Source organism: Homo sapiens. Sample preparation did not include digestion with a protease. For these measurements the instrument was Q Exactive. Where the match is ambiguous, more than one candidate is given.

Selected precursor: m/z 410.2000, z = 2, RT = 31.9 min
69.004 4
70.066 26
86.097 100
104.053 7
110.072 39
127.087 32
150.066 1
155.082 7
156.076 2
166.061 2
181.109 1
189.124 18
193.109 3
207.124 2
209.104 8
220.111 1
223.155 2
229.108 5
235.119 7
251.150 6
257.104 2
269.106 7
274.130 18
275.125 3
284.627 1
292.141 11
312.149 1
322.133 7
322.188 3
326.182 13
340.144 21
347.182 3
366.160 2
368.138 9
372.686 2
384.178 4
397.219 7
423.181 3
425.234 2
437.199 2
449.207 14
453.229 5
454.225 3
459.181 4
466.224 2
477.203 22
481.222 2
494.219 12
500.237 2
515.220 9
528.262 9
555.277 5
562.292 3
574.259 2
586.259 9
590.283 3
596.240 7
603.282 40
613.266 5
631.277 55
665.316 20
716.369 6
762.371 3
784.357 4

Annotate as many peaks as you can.
70.07 = P immonium, 86.10 = L/I immonium, 104.05 = M immonium, 110.07 = H immonium, 127.09 = a(2), 155.08 = b(2), 181.11 = AH-CO internal, 189.12 = y(2), 207.12 = PH-CO internal, 209.10 = AH internal, 223.16 = HL-CO internal, 235.12 = PH internal, 251.15 = HL internal, 269.11 = HM internal, 274.13 = b(3)-H2O, 292.14 = b(3), 322.19 = AHL internal, 326.18 = y(3), 340.14 = HMA internal, 366.16 = PHM internal, 372.69 = b(7)++, 397.22 = y(4), 423.18 = b(4), 437.20 = PHMA internal, 453.23 = MAHL internal, 466.22 = a(5), 477.20 = HMAH internal, 494.22 = b(5), 528.26 = y(5), 574.26 = PHMAH internal, 603.28 = a(6), 613.27 = b(6)-H2O, 631.28 = b(6), 665.32 = y(6), 762.37 = y(7)

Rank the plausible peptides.
GPHMAHLG (prob. 99%)

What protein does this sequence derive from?
Enamelin (ENAM, Q9NRM1), residues 68 to 75.

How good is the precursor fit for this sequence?
Against the calculated m/z of 410.2001, the error is -0.4 ppm.

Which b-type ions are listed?
b2, b3, b4, b5, b6 and b7.

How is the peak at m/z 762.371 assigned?
The m/z 762.371 peak is y(7), meaning the last 7 residues (PHMAHLG), charge 1+.